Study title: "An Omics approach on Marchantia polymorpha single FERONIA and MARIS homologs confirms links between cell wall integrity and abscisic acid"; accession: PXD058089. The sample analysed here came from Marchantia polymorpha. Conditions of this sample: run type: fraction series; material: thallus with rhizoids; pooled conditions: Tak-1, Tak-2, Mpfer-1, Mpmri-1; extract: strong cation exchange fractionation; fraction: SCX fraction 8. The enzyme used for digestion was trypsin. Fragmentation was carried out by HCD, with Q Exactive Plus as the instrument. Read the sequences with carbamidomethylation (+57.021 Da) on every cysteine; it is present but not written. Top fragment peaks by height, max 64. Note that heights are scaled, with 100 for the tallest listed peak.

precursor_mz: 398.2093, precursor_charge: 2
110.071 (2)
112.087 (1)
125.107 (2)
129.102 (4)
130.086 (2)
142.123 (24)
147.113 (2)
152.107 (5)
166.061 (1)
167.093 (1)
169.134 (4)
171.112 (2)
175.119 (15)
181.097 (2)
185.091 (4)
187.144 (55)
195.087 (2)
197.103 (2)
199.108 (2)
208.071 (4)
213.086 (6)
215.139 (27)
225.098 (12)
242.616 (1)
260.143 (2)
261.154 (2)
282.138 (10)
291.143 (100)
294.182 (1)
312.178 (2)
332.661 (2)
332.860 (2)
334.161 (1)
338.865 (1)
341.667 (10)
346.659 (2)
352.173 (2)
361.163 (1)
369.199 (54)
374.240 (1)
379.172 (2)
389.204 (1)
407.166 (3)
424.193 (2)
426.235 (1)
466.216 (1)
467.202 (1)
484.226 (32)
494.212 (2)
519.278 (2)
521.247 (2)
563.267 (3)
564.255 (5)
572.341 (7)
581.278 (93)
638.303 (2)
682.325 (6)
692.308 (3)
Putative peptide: ITPDGHR, probability 99%
Modifications: none; Monoisotopic mass: 794.4035 Da; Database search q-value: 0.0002; Precursor neutral mass: 794.404 Da; Order not shown by the fragments: none
Peak annotations: imm(H) (110.071); imm(R-NH3) (112.087); GH-CO internal (167.093); TP-CO internal (171.112); y_1 (175.119); TP-H2O internal (181.097); PD-CO internal (185.091); a_2 (187.144); GH internal (195.087); TP internal (199.108); PD internal (213.086); b_2 (215.139); y_4++ (242.616); y_5-H2O++ (282.138); y_5++ (291.143); b_3-H2O (294.182); y_2 (312.178); y_6-H2O++ (332.661); y_6++ (341.667); y_3-NH3 (352.173); y_3 (369.199); precursor-H2O++ (389.204); PDGH internal (407.166); y_4-H2O (466.216); y_4-NH3 (467.202); y_4 (484.226); y_5-H2O (563.267); y_5-NH3 (564.255); y_5 (581.278); y_6 (682.325)